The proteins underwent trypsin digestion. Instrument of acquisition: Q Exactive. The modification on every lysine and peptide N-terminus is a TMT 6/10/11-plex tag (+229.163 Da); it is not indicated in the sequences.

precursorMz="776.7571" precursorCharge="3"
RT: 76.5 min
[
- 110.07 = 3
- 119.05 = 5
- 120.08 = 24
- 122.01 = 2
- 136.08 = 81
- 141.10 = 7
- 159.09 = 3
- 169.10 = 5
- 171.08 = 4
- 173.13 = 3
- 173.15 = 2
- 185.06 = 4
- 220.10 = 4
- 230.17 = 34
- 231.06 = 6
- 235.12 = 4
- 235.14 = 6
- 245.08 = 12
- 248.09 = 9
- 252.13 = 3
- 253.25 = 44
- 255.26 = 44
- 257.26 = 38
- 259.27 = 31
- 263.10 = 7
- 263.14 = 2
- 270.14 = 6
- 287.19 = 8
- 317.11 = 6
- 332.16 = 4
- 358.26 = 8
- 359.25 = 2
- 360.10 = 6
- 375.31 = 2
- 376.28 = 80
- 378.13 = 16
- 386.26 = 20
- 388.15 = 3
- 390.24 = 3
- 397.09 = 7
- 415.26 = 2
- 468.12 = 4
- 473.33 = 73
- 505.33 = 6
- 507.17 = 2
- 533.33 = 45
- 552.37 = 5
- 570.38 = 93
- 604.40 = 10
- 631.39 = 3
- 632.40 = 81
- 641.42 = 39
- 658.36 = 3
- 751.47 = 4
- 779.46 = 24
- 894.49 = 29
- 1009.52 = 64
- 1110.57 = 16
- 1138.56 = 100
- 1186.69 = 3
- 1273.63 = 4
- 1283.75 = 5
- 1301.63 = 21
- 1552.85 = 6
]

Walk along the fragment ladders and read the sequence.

From precursor m/z 776.7571 and charge 3+, the neutral mass comes to 2327.249 Da.

The y-ion series, read from the C-terminus, with a start of 19.018 (water plus a proton):
y1 376.28: +357.26 = K(+229.16)
y2 473.33: +97.05 = P
y3 570.38: +97.05 = P
y4 641.42: +71.04 = A
The whole peptide (MH+) lies 1686.84 above the last y ion, matching a stretch of undetermined residues

Reading from the N-terminal end, the b series starts at a proton (1.007):
b1 287.19: +286.18 = G with the terminal +229.16
b2 386.26: +99.07 = V
b3 533.33: +147.07 = F
b4 632.40: +99.07 = V
b5 779.46: +147.06 = F
b6 894.49: +115.03 = D
b7 1009.52: +115.03 = D
b8 1138.56: +129.04 = E
b9 1301.63: +163.07 = Y

b 1301.63 plus y 641.42 differs from the neutral mass plus two protons by 386.21 = a stretch of undetermined residues

Putting the steps together: GVFVFDDEY[gap 386.21]APPK. This is not a full sequence.

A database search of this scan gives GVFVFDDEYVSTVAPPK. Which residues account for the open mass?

VSTV accounts for the 386.21 gap (calc. 386.217).
Whole peptide: calculated 2327.245 Da, measured 2327.249.

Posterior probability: 0.99
Peaks accounted for: imm(F) 120.08, imm(Y) 136.08, AP-CO internal 141.10, AP internal 169.10, intact tag 230.17, DD internal 231.06, YV-CO internal 235.14, DE internal 245.08, FD internal 263.10, YV internal 263.14, b1 287.19, a2 358.26, y1-NH3 359.25, DDE internal 360.10, y1 376.28, FDD internal 378.13, b2 386.26, y2 473.33, a3 505.33, FDDE internal 507.17, b3 533.33, y3-H2O 552.37, y3 570.38, a4 604.40, b4 632.40, y4 641.42, a5 751.47, b5 779.46, b6 894.49, b7 1009.52, a8 1110.57, b8 1138.56, a9 1273.63, b9 1301.63